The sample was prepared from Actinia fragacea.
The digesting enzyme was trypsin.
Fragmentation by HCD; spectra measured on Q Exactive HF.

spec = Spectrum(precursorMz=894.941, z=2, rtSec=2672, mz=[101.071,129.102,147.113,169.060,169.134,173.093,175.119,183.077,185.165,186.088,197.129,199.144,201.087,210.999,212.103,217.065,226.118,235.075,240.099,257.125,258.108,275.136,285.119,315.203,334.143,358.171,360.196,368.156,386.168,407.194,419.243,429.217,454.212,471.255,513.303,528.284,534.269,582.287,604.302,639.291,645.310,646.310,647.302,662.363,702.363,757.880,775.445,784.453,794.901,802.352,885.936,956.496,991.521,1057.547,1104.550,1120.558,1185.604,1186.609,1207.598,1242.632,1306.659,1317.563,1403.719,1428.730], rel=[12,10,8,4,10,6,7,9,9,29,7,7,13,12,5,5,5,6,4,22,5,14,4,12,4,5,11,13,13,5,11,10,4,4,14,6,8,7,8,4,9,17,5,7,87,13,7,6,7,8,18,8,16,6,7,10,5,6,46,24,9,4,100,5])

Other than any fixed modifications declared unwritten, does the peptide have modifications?
No.

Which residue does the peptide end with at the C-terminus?
Residue: arginine (R).

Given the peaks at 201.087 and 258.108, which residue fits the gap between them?
Difference 57.021, in line with glycine (G) (residue mass 57.021).

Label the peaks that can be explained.
ion	m/z
y1	175.119
y3	419.243
y4	534.269
y5	662.363
y6	775.445
y8	991.521
y9	1120.558
y10	1207.598
y10++	604.302
y11	1306.659
y12	1403.719
y12++	702.363
y14++	794.901
b2	201.087
b3	258.108
b4	386.168
b6	582.287
y13-NH3++	757.880
b2-H2O	183.077
b3-H2O	240.099
b4-H2O	368.156
a2	173.093
a4	358.171
precursor-H2O++	885.936
PV-CO internal	169.134
GQ internal	186.088
PV internal	197.129
QP internal	226.118
AGQ internal	257.125
immonium Q	101.071

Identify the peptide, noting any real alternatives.
EAGQPVSESELKDMIR [confident]